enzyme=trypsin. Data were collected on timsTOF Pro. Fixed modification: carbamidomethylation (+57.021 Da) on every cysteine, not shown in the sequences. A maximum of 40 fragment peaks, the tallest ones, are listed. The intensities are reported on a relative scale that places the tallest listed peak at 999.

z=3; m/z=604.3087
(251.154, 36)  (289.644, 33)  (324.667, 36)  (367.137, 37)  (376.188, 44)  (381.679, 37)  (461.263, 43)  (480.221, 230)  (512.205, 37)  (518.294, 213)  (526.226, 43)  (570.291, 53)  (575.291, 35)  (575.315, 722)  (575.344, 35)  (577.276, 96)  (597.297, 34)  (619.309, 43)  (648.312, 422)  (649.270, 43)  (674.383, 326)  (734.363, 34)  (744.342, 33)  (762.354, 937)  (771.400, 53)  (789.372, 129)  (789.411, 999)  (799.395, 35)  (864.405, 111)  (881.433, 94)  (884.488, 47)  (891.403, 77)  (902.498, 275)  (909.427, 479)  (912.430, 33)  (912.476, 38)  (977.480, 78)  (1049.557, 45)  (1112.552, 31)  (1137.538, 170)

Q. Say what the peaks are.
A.
y6: 518.294
y7 +G: 575.315
y8 +V: 674.383
y9 +D: 789.411
y10 +L: 902.498
y11 +F: 1049.557
b2 +LH: 251.154
b5 +GGD: 480.221
b6 +P: 577.276
b7 +A: 648.312
b8 +N: 762.354
b8^2: 381.679
b9 +F: 909.427
b11 +LD: 1137.538
y9-H2O: 771.400
y10-H2O: 884.488
b8-H2O: 744.342
b9-H2O: 891.403
a8: 734.363
a9: 881.433
int. HGGD: 367.137
int. FLD: 376.188

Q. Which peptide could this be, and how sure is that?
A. LHGGDPANFLDVGGGASVK
How sure: confident

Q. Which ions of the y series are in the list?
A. y6, y7, y8, y9, y10 and y11.

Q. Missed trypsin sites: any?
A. No, none.

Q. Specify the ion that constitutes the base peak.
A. m/z 789.411 corresponds to y9, i.e. the last 9 residues (DVGGGASVK), charge 1+.